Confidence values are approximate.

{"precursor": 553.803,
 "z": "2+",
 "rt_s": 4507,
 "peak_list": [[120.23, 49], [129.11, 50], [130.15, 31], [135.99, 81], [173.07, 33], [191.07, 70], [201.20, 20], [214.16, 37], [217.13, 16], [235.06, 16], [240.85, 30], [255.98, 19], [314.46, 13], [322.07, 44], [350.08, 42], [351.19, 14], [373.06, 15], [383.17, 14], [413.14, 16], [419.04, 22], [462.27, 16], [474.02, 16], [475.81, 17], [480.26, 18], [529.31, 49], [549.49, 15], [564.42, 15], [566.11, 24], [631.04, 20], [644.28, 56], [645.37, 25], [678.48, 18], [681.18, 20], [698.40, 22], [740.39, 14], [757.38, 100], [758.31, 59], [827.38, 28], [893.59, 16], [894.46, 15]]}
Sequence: VNVIDFPFR, probability 0.90
Calculated mass: 1105.5920 Da
Matched intensity: 18%
Bond coverage: 5 of 8
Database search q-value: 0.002
Source protein: Structural maintenance of chromosomes flexible hinge domain-containing protein 1 (smchd1.L, A0A1L8FYP6)
Protein positions: 1547-1555
Precursor neutral mass: 1105.591 Da
Order not shown by the fragments: V1-N2, V3-I4, F8-R9
Assignments: 120.23 is immonium F, 214.16 is b2, 322.07 is y2, 419.04 is y3, 566.11 is y4, 681.18 is y5, 893.59 is y7

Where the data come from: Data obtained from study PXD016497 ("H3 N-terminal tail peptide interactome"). The sample originates from Xenopus laevis. Conditions of this sample: material: egg extract; extract: biotinylated H3.3 N-terminal tail peptide pull-down, streptavidin beads. Digestion: trypsin. Fragment spectra were generated by HCD and measured on Orbitrap Fusion. Expect fragment mass errors of up to 0.5 m/z.